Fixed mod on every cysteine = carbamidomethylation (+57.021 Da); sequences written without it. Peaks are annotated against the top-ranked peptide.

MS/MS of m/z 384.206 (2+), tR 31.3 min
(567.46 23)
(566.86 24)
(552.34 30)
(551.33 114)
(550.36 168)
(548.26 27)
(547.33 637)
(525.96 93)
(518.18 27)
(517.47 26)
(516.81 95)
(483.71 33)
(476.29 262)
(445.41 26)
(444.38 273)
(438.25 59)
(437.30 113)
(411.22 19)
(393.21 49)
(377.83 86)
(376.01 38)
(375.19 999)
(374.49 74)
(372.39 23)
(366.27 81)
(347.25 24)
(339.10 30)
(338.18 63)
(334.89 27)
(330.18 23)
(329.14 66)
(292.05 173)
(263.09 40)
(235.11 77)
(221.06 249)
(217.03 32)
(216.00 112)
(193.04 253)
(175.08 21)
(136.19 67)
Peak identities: 136.19 is immonium Y, 175.08 is y1, 193.04 is a2, 221.06 is b2, 292.05 is b3, 393.21 is b4, 476.29 is y4, 547.33 is y5, 548.26 is y5 M+1
Suggested sequence: GYATSLR
Certainty: probable, 95%
Modifications: none | Molecular formula: C33H54N10O11 | Calculated mass: 766.3974 Da | Cleavages seen: 4 of 6 | Source protein: Elongation factor G (fusA, A0A7V9ZAA2) | Protein positions: 652-658 | Protein's organism: Thermaerobacillus caldiproteolyticus | Measured neutral mass: 766.397 Da | Peptide ends: one end was not made by the enzyme | Residues the ladder does not order: G1-Y2, S5-L6

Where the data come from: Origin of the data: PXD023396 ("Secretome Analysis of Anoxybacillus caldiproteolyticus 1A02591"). Sample from Thermaerobacillus caldiproteolyticus. Sample conditions: strain: 1A02591; material: culture supernatant (secretome); medium: casein medium (0.3% casein, 0.2% yeast extract, artificial seawater, pH 7.5); time: 12 h growth at 55°C; extract: TCA/acetone precipitated proteins, trypsin digest; genome: JAEILW000000000. Digested with trypsin. The peptide ions were fragmented by CID; the mass spectrometer was LTQ Orbitrap Elite. Fragment m/z values are accurate only to about 0.5.